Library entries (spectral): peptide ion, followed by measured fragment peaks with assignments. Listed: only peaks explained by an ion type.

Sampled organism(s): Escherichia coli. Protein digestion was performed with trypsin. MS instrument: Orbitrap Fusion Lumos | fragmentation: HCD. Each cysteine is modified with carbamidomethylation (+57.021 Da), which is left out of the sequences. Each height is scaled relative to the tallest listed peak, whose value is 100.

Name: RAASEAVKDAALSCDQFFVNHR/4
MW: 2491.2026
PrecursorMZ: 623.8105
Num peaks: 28
175.12 14 y1
276.07 13 internal CD
312.18 13 y2
336.68 20 y5 2+
410.22 26 y6 2+
426.22 42 y3
464.75 16 b9 2+
465.73 19 y7-NH3 2+
515.26 20 b5
525.29 59 y4
535.78 28 b11 2+
586.30 48 b6
592.33 54 b12 2+
607.63 15 b17 3+
619.31 14 p-H2O 4+
619.56 43 p-NH3 4+
619.81 40 p-NH3 4+ isotope
635.84 22 b13 2+
657.37 20 a7
672.36 100 y5
685.37 97 b7
773.37 42 b15 2+
773.87 46 y13-H2O 2+
819.43 65 y6
837.40 37 b16 2+
840.39 43 y14 2+
904.44 13 y15 2+
904.93 25 y15 2+ isotope
P(correct): 0.99

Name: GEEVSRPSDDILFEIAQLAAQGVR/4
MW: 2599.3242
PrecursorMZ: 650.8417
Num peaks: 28
159.08 14 a2
175.12 14 y1
187.07 31 b2
200.10 9 internal AQ
277.12 12 internal FE
316.12 16 b3
331.21 25 y3
390.20 7 internal LFE
415.18 7 b4
459.27 25 y4
530.31 60 y5
593.28 18 b11 2+
601.34 100 y6
641.31 12 internal PSDDIL
658.32 7 b6
714.43 39 y7
778.87 9 b14-H2O 2+
787.87 42 b14 2+
842.49 33 y8
844.41 16 b15 2+
913.52 17 y9
943.96 17 b17 2+
1000.51 7 b18 2+
1072.46 14 b10
1073.46 15 b10 isotope
1185.54 16 b11
1186.55 20 b11 isotope
1298.63 11 b12
P(correct): 0.99

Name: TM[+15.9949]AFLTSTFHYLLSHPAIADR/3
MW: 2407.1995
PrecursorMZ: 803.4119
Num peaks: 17
175.12 33 y1
249.09 44 b2
320.13 30 b3
467.20 23 b4
642.36 39 y6
782.08 22 p-CH4SO 3+
797.41 27 p-H2O 3+
797.74 45 p-NH3 3+
864.45 25 y15 2+
864.95 36 y15 2+ isotope
866.45 23 y8
914.97 81 y16 2+
971.52 70 y17 2+
979.53 17 y9
1045.05 56 y18 2+
1080.57 100 y19 2+
1092.62 16 y10
P(correct): 0.99